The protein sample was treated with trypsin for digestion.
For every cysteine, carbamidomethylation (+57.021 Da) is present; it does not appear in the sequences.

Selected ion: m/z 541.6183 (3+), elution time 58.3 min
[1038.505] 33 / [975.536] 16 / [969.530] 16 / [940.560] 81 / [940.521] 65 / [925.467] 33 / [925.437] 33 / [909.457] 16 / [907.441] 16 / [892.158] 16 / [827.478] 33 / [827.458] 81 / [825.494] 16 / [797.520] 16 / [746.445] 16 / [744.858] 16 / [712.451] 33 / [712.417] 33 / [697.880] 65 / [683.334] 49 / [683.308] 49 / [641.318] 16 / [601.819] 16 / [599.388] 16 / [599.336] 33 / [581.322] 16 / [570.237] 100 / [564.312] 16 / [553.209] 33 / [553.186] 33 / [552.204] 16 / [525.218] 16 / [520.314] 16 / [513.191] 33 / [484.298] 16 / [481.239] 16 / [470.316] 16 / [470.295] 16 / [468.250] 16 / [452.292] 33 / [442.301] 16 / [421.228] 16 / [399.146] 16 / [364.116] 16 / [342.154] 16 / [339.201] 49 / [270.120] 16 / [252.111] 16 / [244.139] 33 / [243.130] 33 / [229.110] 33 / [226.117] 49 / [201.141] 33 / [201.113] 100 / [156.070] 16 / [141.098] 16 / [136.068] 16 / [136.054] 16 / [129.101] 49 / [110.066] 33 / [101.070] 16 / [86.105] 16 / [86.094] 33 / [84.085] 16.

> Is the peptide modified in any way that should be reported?
None to report.

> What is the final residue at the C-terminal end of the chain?
The residue is histidine (H).

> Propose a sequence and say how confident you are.
DILDKIELIGNENH
Assignment confidence: probable

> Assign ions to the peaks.
  86.094 immonium L/I
  252.111 y2-H2O
  270.120 y2
  342.154 y6²⁺
  470.295 internal-ILDK
  553.209 y5-NH3
  570.237 y5
  641.318 y11²⁺
  683.308 y6
  697.880 y12²⁺
  827.458 b7
  907.441 y8-H2O
  925.437 y8
  940.521 b8
  1038.505 y9

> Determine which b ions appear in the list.
b7 and b8.

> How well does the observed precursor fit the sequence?
By calculation the m/z is 541.6177, which means an error of +1.2 ppm.